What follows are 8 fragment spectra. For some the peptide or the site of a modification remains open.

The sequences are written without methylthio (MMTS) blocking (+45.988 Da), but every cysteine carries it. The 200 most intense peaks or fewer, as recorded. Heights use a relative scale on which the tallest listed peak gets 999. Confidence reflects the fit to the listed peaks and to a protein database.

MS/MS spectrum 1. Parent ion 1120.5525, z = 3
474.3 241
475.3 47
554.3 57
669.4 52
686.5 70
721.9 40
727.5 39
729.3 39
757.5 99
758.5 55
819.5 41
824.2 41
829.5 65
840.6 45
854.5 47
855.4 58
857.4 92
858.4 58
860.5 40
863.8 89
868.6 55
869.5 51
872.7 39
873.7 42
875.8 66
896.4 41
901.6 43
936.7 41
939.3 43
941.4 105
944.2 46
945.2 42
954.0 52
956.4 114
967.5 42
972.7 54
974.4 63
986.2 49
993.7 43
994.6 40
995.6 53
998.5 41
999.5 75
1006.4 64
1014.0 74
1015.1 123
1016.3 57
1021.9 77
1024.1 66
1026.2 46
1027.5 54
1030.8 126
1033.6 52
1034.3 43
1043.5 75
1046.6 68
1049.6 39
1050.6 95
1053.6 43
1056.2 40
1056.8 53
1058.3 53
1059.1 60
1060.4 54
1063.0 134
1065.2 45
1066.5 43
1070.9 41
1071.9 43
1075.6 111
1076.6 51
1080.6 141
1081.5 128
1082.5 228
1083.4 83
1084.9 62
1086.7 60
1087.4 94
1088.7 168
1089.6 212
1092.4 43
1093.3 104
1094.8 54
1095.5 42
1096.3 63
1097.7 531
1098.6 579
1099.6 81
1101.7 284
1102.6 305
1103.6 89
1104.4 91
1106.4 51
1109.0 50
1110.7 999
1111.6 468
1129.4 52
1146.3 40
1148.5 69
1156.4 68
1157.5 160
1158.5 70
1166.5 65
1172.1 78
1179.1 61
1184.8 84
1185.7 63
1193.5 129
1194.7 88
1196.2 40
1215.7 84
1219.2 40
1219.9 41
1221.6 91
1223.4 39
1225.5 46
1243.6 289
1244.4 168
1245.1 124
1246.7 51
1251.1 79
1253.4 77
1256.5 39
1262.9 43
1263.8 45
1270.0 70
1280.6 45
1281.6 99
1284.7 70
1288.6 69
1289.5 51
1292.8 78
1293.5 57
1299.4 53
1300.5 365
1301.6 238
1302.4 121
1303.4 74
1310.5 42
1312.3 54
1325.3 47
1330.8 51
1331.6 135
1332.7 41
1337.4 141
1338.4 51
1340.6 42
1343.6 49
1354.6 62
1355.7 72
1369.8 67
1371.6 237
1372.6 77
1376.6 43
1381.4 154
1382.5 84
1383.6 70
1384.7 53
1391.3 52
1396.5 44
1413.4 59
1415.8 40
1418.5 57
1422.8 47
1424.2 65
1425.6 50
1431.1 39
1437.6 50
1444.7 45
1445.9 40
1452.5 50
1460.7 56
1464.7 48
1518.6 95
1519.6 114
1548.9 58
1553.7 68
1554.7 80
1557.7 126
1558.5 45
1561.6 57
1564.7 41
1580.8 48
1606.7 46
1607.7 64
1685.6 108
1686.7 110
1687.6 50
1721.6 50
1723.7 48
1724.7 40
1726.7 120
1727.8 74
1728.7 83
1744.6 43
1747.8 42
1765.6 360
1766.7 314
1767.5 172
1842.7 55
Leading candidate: EVKDQMENPIGGDLSDIFAGPFNQPDLWVK, probability 90%
Order taken from the database: E1-N8, P9-I10, G11-I17, P21-F22, N23-Q24, P25-K30
Explained peaks:
mz,ion
1098.6,b21-H2O^2+
1300.5,y11
1243.6,y10
1301.6,y11 iso1
1371.6,y12
1088.7,y20^2+
1244.4,y10 iso1
1193.5,y22^2+
1030.8,b19^2+
956.4,b8-H2O
757.5,y6
1518.6,y13
1372.6,y12 iso1
999.5,y8
758.5,y6 iso1

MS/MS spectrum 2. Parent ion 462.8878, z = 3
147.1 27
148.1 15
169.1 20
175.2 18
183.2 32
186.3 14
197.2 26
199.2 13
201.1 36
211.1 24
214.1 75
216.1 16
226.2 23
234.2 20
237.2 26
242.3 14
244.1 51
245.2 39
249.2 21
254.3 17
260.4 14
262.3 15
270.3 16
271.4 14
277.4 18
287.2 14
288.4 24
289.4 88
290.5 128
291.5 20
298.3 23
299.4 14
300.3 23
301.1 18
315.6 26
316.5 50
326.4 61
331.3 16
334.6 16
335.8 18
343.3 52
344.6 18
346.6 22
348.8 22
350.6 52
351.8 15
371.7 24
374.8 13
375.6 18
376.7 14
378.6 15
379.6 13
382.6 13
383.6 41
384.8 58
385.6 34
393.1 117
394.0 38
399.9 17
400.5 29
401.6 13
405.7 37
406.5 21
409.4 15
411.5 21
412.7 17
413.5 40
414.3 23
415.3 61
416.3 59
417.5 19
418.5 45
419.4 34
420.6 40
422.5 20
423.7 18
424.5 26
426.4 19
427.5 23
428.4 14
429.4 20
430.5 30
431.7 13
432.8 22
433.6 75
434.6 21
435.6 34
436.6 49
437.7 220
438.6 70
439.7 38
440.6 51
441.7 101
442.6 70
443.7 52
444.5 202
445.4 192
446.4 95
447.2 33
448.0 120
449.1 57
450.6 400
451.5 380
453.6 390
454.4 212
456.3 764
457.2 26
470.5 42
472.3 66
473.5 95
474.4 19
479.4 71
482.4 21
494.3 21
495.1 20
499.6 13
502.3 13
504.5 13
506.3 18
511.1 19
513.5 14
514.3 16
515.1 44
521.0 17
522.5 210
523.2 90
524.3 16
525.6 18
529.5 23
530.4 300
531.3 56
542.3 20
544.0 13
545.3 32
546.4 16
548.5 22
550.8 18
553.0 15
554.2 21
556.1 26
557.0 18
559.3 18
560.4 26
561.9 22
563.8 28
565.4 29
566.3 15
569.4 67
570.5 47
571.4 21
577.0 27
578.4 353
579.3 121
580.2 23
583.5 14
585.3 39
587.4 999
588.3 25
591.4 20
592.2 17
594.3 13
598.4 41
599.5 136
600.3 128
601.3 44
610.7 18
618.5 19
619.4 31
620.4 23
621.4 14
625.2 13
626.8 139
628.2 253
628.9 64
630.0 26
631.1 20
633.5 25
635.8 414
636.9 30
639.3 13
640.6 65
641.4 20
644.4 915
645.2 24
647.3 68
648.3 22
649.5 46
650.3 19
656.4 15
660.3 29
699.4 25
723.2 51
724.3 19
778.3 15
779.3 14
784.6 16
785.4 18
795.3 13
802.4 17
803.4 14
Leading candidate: unknown

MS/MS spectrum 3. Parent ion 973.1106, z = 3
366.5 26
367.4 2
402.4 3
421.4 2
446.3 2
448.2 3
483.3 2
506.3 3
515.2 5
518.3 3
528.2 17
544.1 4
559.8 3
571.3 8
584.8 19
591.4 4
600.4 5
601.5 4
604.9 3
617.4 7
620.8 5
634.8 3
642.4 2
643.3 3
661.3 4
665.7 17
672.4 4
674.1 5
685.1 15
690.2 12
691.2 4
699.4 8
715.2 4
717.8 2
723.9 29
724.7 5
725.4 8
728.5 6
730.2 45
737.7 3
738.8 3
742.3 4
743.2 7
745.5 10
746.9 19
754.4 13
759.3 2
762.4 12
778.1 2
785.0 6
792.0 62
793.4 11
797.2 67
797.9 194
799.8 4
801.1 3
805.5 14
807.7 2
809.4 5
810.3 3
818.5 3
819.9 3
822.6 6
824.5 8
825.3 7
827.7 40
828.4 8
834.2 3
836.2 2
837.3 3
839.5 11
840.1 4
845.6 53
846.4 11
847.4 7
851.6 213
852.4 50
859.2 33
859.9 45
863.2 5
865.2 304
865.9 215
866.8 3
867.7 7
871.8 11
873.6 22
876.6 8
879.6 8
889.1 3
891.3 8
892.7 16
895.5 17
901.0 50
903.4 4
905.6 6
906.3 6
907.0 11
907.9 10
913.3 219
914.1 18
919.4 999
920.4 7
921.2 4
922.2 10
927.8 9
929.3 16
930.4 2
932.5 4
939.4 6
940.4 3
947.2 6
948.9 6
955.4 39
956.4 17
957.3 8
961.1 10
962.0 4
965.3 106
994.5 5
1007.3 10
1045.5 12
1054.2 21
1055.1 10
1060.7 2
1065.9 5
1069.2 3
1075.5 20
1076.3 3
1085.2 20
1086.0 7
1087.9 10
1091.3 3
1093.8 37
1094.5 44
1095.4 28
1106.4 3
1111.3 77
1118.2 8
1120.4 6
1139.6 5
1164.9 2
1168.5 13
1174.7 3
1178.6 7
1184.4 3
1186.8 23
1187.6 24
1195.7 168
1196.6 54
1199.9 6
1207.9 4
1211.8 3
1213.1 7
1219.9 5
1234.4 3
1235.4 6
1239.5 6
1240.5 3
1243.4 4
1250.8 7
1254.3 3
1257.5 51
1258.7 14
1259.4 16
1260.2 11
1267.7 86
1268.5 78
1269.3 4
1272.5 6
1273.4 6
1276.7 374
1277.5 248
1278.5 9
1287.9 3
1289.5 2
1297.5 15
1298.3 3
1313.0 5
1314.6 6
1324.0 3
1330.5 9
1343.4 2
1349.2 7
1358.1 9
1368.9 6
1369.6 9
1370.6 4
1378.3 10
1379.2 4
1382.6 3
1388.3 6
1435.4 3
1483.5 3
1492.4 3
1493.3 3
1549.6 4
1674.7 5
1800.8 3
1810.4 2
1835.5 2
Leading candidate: unknown

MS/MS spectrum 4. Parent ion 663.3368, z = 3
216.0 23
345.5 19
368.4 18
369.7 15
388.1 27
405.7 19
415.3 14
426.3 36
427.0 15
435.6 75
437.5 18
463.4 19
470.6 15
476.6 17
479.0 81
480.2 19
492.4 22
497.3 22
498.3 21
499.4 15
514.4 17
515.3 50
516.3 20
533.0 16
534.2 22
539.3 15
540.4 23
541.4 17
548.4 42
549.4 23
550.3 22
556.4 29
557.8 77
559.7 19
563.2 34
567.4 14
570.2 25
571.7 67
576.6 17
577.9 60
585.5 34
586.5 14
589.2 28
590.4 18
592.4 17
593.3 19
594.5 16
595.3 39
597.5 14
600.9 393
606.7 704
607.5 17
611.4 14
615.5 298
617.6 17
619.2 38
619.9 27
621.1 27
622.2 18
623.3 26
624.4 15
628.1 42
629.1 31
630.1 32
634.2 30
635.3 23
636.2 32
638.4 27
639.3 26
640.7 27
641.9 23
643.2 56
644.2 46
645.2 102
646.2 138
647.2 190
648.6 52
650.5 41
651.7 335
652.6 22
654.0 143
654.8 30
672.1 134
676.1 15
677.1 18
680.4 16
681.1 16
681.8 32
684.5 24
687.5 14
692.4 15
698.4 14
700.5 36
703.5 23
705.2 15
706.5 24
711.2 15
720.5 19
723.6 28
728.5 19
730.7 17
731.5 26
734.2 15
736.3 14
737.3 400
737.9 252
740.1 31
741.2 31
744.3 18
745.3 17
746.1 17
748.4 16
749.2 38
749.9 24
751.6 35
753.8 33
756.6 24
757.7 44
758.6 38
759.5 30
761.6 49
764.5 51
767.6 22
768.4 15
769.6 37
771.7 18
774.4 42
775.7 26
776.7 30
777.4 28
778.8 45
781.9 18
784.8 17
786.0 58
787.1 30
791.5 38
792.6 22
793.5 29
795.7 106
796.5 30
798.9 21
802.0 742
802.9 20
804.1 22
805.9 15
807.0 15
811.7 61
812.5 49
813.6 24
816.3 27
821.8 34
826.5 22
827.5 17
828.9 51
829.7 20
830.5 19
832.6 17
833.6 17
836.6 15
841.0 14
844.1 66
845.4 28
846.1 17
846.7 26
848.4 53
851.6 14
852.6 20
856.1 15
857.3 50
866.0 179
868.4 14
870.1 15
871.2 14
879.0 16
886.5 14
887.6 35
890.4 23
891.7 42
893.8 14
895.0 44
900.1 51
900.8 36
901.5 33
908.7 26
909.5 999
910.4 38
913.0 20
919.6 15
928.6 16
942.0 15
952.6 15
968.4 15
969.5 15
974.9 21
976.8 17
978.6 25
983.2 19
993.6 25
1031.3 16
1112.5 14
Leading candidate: GISQEMIDNILMENPKR, probability 98%
Order taken from the database: G1-I2, D8-I10, M12-R17
Explained peaks:
mz,ion
909.5,y15^2+
802.0,y13^2+
606.7,y15^3+
737.3,y12^2+
600.9,y15-H2O^3+
615.5,y10^2+
866.0,y14^2+
646.2,b6
672.1,y11^2+
515.3,b5
774.4,y6
887.6,y7
516.3,b5 iso1

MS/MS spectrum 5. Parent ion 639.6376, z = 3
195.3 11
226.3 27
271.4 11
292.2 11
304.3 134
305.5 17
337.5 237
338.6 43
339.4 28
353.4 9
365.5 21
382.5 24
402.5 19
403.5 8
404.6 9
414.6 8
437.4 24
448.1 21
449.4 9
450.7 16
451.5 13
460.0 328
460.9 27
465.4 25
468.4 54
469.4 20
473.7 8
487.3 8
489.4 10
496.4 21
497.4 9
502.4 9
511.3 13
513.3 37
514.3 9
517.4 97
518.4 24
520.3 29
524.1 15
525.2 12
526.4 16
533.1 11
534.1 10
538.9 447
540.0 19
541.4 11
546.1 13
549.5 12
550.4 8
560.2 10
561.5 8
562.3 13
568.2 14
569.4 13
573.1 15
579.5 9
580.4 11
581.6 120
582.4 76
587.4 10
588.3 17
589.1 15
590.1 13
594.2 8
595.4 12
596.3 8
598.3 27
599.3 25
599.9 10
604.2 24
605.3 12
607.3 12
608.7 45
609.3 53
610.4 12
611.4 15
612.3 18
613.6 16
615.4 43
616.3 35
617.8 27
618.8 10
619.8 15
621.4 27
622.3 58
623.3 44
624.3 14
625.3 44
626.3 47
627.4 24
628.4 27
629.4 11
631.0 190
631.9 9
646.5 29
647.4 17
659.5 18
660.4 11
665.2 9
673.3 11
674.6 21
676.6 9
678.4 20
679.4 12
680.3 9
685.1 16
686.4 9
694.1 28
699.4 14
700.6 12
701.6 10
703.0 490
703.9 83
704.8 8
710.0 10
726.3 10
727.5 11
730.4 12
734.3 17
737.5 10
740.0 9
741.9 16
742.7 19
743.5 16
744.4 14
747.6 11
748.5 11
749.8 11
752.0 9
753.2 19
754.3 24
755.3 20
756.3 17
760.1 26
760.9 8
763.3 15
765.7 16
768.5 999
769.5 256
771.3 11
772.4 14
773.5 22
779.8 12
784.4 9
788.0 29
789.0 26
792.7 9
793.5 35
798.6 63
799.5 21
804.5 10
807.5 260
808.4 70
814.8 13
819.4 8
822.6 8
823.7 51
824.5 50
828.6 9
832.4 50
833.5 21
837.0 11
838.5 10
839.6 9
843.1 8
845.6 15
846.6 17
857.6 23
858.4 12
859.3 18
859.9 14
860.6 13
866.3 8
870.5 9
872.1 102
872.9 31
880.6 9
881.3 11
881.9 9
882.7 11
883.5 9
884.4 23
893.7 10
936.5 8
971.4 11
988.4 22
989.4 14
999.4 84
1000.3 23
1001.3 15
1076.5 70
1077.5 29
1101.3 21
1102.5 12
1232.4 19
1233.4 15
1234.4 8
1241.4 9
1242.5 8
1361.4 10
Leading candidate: unidentified

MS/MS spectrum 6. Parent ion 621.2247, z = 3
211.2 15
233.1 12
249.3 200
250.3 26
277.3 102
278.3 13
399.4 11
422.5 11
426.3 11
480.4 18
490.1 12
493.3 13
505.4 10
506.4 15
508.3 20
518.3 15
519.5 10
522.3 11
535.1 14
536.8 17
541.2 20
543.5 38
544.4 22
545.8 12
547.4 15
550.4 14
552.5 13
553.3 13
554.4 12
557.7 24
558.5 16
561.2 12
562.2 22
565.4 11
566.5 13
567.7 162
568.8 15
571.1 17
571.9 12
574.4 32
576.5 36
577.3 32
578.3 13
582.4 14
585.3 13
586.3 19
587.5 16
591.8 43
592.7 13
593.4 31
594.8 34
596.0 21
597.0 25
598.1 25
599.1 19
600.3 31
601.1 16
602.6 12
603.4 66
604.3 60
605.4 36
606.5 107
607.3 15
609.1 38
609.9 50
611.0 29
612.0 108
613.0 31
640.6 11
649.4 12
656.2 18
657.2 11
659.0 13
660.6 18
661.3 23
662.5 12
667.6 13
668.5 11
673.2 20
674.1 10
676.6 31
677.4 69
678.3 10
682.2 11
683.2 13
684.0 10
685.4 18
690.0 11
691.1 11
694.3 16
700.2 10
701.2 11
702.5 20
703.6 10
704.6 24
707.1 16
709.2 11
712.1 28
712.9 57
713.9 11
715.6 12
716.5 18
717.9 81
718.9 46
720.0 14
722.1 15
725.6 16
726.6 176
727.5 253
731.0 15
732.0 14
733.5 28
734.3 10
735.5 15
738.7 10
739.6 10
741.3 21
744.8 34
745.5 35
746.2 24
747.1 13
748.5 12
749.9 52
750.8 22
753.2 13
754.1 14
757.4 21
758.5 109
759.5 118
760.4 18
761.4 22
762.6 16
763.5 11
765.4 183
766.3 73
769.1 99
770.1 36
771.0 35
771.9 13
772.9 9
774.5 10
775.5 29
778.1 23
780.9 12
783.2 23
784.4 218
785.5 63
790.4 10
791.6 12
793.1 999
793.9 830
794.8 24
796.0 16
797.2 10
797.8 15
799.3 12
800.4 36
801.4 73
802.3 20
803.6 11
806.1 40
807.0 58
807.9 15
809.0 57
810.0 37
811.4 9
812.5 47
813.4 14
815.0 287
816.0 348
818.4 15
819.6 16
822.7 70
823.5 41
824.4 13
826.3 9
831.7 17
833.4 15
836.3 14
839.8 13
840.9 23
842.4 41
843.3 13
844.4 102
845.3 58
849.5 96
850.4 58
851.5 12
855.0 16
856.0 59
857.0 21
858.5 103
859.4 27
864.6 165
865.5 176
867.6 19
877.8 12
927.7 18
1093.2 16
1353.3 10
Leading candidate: unknown

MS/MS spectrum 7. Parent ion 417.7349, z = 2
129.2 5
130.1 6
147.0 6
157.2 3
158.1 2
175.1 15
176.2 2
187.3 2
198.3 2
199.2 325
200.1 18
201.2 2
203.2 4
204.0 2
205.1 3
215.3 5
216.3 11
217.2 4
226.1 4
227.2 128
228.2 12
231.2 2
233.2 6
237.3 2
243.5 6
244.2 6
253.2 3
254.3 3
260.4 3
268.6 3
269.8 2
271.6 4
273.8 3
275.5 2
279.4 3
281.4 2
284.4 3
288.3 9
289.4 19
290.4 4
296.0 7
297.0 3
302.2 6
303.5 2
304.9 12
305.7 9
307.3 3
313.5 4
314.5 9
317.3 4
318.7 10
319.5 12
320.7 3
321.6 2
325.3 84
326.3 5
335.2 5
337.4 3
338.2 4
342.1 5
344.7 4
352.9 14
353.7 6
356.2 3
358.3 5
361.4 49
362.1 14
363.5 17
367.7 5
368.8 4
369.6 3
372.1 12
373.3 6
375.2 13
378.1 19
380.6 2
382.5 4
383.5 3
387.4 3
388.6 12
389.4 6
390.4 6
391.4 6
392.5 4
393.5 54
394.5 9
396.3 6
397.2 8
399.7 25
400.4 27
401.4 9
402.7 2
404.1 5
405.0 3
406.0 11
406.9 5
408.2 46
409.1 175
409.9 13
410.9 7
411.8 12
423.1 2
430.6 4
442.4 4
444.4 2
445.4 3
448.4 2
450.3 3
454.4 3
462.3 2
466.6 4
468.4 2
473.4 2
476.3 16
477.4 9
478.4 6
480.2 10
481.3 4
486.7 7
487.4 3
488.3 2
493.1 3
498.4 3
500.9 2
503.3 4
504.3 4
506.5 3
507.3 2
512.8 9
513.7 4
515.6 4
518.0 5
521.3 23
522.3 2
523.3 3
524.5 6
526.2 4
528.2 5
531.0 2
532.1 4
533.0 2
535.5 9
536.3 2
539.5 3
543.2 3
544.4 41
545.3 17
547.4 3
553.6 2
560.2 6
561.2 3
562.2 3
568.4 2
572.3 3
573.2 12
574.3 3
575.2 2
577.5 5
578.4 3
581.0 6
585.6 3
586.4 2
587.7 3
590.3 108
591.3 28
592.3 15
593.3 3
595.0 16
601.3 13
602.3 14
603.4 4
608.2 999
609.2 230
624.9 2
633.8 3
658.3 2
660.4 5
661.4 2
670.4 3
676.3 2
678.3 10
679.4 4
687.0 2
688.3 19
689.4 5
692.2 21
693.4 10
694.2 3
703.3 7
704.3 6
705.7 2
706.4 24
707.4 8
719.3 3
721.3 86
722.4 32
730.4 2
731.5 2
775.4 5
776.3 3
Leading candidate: LIPSKCK, probability 60%
Explained peaks:
mz,ion
608.2,y5
199.2,a2
609.2,y5 iso1
227.2,b2
590.3,y5-H2O
721.3,y6
361.4,y6^2+
722.4,y6 iso1
521.3,b5-H2O
522.3,b5-H2O iso1

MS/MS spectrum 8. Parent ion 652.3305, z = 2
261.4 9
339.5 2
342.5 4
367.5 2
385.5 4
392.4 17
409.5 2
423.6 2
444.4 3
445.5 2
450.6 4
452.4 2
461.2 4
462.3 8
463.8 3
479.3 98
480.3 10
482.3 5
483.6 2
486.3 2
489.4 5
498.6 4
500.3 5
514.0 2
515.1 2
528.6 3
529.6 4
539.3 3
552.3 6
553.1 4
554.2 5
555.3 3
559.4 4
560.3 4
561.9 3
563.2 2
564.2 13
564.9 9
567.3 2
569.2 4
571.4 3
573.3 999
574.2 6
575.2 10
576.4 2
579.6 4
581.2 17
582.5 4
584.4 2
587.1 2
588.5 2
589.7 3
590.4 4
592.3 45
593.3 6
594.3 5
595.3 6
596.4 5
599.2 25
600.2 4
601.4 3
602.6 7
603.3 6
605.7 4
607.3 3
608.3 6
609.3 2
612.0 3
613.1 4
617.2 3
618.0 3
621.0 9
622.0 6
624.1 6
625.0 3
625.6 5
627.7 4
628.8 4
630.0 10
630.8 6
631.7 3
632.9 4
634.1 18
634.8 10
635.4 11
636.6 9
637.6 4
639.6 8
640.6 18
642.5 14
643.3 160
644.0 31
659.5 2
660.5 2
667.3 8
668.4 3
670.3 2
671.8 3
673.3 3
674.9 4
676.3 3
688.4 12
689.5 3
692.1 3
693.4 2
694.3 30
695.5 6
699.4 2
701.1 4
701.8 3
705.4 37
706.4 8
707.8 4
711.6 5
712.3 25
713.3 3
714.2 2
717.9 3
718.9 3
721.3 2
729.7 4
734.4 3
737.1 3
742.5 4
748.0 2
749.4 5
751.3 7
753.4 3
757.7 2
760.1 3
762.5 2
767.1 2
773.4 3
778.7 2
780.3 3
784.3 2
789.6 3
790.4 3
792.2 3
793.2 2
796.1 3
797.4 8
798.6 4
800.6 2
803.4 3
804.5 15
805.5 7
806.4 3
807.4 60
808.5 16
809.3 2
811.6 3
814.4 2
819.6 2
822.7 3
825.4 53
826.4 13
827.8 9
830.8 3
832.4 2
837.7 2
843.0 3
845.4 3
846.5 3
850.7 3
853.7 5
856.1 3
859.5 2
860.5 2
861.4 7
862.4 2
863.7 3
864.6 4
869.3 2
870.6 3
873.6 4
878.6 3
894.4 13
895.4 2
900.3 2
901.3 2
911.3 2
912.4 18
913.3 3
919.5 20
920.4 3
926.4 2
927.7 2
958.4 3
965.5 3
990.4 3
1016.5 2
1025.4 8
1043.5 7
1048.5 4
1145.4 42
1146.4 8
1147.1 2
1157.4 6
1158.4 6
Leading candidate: not identified

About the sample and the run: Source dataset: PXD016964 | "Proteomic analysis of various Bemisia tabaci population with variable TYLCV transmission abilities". Derived from Bemisia tabaci. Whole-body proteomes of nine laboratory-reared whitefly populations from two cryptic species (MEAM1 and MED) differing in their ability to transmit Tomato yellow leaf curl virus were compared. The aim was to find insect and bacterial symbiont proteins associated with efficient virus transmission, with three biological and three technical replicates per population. Sample conditions: material: whole adult insects; medium: cotton seedlings. The protease used was trypsin. The peptides were measured on LTQ Orbitrap Velos. Fragments were measured at unit resolution, so match them within 0.5 m/z.